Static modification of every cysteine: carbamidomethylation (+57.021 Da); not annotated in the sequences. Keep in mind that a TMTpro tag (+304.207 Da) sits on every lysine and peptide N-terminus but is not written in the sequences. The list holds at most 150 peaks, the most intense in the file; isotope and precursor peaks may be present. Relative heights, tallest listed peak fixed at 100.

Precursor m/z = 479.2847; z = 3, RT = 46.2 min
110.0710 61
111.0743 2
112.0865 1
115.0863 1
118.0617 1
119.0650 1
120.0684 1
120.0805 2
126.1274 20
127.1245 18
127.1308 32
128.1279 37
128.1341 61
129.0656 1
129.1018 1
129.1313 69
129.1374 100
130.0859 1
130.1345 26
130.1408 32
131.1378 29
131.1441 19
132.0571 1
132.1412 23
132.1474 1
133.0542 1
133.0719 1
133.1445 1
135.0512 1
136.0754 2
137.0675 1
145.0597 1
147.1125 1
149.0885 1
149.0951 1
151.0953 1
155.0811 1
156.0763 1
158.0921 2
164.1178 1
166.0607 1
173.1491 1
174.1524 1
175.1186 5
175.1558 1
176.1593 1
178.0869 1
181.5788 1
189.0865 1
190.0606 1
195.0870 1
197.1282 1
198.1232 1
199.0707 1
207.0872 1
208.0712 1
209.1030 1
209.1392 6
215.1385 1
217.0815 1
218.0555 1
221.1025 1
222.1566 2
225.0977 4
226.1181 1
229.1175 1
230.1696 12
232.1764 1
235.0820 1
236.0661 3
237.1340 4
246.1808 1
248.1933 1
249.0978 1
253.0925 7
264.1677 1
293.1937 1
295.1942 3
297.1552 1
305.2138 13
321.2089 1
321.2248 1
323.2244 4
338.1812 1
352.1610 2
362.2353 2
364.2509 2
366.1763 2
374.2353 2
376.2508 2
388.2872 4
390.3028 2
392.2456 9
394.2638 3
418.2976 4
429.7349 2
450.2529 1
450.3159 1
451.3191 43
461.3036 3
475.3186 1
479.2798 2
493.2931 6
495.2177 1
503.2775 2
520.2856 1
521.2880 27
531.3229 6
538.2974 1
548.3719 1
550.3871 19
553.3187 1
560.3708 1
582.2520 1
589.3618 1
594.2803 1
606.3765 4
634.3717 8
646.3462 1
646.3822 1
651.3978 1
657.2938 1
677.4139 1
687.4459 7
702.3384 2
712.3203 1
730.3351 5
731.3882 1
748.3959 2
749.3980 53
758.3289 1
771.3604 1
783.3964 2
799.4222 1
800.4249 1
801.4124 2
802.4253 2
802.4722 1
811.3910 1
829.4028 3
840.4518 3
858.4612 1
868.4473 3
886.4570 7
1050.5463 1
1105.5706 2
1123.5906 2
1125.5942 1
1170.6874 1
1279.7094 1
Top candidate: SEIDHVK - 99%
Molecular formula: C51[13C]14H108N12[15N]4O19 | Theoretical neutral mass: 1434.8328 Da | Error: -0.4 ppm | Intensity explained: 83% | Bonds covered: 6 of 6 | Order not fixed by the main ion series: none
Explained peaks:
y1 451.3191
y2 550.3871
y3 687.4459
y4 802.4722
b1 392.2456
b2 521.2880
b3 634.3717
b4 749.3980
b5 886.4570
b2-H2O 503.2775
b4-H2O 731.3882
b5-H2O 868.4473
a1 364.2509
a2 493.2931
a3 606.3765
a5 858.4612
int(HV-CO) 209.1392
int(DH-CO) 225.0977
int(ID) 229.1175
int(HV) 237.1340
int(DH) 253.0925
int(DHV) 352.1610
int(IDH) 366.1763
int(EIDH) 495.2177
imm(H) 110.0710
cleaved tag 305.2138
tag reporter 126.1274
tag reporter 127.1245
tag reporter 127.1308
tag reporter 128.1279
tag reporter 128.1341
tag reporter 129.1313
tag reporter 129.1374
tag reporter 130.1345
tag reporter 130.1408
tag reporter 131.1378
tag reporter 131.1441
tag reporter 132.1412
tag reporter 132.1474
tag reporter 133.1445
imm(H) 13C 111.0743

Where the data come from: Origin (species): Mus musculus. Conditions of this sample: material: chondrocytes; extract: total protein (unenriched); fraction: 10. The enzyme used for digestion was trypsin. The experiment used Orbitrap Fusion Lumos as its mass spectrometer.